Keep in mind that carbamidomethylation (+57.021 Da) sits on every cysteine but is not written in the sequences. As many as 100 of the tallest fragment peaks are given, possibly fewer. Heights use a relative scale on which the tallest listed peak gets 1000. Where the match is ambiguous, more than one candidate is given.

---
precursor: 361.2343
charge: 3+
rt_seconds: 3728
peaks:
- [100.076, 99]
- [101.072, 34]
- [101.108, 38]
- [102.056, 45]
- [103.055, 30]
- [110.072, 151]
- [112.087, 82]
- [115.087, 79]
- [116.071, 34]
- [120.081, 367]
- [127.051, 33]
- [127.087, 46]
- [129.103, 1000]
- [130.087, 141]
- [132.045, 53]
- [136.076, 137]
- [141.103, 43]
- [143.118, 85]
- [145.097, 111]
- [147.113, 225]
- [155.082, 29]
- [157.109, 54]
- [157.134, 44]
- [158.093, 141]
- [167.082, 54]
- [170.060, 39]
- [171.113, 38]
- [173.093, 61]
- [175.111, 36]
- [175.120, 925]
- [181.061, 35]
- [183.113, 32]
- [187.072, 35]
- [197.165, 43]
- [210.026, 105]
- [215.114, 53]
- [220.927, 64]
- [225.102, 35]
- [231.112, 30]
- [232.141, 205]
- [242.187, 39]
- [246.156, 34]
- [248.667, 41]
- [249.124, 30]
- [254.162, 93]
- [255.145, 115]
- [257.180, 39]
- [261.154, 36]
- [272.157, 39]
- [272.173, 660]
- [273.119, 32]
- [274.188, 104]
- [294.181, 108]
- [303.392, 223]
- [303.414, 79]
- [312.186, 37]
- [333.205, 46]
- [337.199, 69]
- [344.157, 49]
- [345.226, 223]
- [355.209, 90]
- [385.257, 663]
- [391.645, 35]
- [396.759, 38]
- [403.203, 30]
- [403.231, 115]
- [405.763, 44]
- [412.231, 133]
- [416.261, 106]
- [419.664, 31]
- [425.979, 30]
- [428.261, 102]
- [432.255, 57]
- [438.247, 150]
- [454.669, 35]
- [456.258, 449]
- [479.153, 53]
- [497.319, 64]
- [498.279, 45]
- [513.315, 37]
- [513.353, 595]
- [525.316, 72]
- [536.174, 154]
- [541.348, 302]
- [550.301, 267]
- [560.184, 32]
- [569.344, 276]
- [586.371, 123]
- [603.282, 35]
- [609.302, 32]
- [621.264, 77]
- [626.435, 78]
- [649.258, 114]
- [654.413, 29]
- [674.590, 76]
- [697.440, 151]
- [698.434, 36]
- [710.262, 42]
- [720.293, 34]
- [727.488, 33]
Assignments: 175.120 [y1+] | 272.173 [y2+] | 385.257 [y3+] | 513.353 [y4+] | 257.180 [y4++] | 626.435 [y5+] | 727.488 [y6+] | 254.162 [b2+] | 355.209 [b3+] | 456.258 [b4+] | 569.344 [b5+] | 697.440 [b6+] | 405.763 [b7++] | 157.109 [y1-H2O+] | 158.093 [y1-NH3+] | 255.145 [y2-NH3+] | 248.667 [y4-NH3++] | 337.199 [b3-H2O+] | 438.247 [b4-H2O+] | 396.759 [b7-H2O++] | 428.261 [a4+] | 541.348 [p++] | 101.108 [imm(K)] | 112.087 [imm(R-NH3)]
Interpretation: RPTTLKLPR (confident)
PTMs: none
Formula: C48H88N16O12
Calculated mass: 1080.6768 Da
Precursor error: +4.0 ppm
Share of listed intensity explained: 44%
Bonds covered: 7 of 8
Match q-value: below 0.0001
Protein match: IP17216p (RpL23a, A1A6X4)
Protein positions: 161-169
Neutral mass: 1080.681 Da

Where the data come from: Biological source: Drosophila melanogaster. Larvae grown on holidic food with light or isotope-labelled serine; total larval proteins reduced, alkylated, trypsin-digested, desalted on C18; LC-MS/MS on Q Exactive HF. The protease used was trypsin. Fragmentation was done with HCD.